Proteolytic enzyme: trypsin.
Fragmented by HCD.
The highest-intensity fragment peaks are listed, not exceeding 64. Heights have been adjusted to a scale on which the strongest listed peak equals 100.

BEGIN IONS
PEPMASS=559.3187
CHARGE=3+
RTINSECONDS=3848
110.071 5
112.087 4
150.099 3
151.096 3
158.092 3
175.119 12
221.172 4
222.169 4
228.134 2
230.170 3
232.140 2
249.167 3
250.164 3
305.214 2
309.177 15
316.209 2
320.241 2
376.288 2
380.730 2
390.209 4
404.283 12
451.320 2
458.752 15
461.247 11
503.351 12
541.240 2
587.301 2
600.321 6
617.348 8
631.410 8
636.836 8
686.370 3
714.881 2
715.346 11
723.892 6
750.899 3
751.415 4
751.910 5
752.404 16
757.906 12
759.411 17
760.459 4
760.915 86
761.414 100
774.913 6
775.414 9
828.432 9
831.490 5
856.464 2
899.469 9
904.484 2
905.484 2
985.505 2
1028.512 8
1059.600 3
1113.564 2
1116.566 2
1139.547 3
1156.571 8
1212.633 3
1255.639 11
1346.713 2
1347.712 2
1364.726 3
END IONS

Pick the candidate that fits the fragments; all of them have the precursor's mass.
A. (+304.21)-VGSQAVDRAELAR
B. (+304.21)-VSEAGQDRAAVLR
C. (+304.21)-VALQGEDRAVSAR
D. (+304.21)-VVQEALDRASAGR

The answer is (+304.21)-VVQEALDRASAGR, option D. Counting the matched b and y ions gives 4 for A, 4 for B, 4 for C and 16 for D.

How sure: secure
Marked peaks: 175.119 [y1 +R], 232.140 [y2 +G], 390.209 [y4 +SA], 461.247 [y5 +A], 617.348 [y6 +R], 309.177 [y6++], 458.752 [y9++ +ALD], 587.301 [y11++ +QE], 636.836 [y12++ +V], 404.283 [b1 +(+304.21)-V], 503.351 [b2 +V], 631.410 [b3 +Q], 760.459 [b4 +E], 831.490 [b5 +A], 1059.600 [b7 +LD], 751.415 [b12++], 158.092 [y1-NH3], 600.321 [y6-NH3], 715.346 [y7-NH3], 828.432 [y8-NH3], 899.469 [y9-NH3], 1028.512 [y10-NH3], 1156.571 [y11-NH3], 1255.639 [y12-NH3], 376.288 [a1], 112.087 [Imm-R-NH3], 305.214 [whole tag], 751.910 [b12++ 13C]